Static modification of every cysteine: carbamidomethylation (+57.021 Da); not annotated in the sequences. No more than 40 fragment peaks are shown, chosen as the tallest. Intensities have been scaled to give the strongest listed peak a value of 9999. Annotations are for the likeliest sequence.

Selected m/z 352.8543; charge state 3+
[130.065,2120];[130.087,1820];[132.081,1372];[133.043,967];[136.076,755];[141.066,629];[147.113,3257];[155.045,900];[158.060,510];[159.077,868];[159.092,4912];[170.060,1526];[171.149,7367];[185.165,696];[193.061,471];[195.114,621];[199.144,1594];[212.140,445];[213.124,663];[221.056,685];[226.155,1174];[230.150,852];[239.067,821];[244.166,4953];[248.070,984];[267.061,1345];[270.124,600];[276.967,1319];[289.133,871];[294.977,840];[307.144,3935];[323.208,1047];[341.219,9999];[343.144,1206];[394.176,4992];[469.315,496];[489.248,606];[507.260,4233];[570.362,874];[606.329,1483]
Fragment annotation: y1-NH3 (130.087); y1 (147.113); b2-NH3 (155.045); imm W (159.092); y2-H2O (226.155); y2 (244.166); y3-H2O (323.208); y3 (341.219); y4 (469.315); y5 (570.362)
Sequence: NGEWTKPPK (very strong)
Chemical formula: C48H73N13O14
Theoretical neutral mass: 1055.5400 Da
Explained intensity: 39%
Cleavages seen: 5 of 8

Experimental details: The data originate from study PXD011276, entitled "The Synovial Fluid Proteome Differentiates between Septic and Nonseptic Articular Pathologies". Source organism: Equus caballus. Synovial fluid treated with hyaluronidase, low-abundance proteins enriched with ProteoMiner beads, on-bead trypsin digestion with RapiGest; nano-LC C18 2 h gradient, Q Exactive HF positive DDA top12 HCD; Progenesis QI label-free quantification. Conditions of this sample: material: synovial fluid; health: healthy; collection: post mortem, abattoir; extract: ProteoMiner low-abundance protein enrichment, on-bead tryptic digest. The sample was digested using trypsin.